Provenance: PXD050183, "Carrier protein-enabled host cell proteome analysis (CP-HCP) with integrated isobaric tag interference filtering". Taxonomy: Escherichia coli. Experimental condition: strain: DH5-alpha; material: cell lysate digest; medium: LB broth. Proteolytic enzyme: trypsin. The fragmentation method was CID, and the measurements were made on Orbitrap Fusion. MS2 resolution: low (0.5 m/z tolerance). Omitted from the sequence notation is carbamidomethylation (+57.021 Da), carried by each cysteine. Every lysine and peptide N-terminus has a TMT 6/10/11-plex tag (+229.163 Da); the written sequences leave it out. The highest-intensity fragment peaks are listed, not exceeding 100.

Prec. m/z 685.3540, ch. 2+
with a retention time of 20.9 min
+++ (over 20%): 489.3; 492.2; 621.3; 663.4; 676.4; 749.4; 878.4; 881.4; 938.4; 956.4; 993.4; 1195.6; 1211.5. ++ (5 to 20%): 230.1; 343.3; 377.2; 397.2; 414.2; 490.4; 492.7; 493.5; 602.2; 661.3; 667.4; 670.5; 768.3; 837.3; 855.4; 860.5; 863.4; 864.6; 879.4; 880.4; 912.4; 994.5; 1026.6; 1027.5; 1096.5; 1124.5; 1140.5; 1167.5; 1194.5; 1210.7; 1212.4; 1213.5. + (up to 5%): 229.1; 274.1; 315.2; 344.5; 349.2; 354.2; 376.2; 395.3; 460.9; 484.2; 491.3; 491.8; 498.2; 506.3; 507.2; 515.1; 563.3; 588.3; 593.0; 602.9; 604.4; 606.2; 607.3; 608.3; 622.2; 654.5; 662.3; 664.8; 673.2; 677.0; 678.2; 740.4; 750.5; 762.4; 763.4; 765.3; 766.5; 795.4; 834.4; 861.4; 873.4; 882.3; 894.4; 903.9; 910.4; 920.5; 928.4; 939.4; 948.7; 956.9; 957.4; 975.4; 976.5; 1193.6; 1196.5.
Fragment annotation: y4 (414.2), y6 (602.2), y7 (749.4), y8 (878.4), y9 (993.4), b1 (377.2), b2 (492.2), b3 (621.3), b4 (768.3), b5 (855.4), b6 (956.4), b8 (1124.5), b9 (1195.6), y2-NH3 (229.1), y4-NH3 (397.2), y8-H2O (860.5), y9-H2O (975.4), b5-H2O (837.3), b6-H2O (938.4), a1 (349.2), a4 (740.4), a6 (928.4), a8 (1096.5), a9 (1167.5), prec-H2O^2 (676.4), b3 M+1 (622.2), y8 M+1 (879.4), b6-H2O M+1 (939.4), y9 M+1 (994.5), b9 M+1 (1196.5)
Likeliest peptide: FDEFSTPAAR [99%]
Mods: only the fixed ones; Elemental formula: C59[13C]4H93N14[15N]O19; Calculated monoisotopic mass: 1368.6877 Da; Bonds covered: 8 of 9; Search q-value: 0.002; Source protein: Glutaredoxin 2 (grxB, P0AC61); Location: 110-119; Protein's organism: Escherichia coli; Observed mass: 1368.693 Da; Peptide ends: one end was not made by the enzyme; Residues whose order the peaks leave open: P7-A8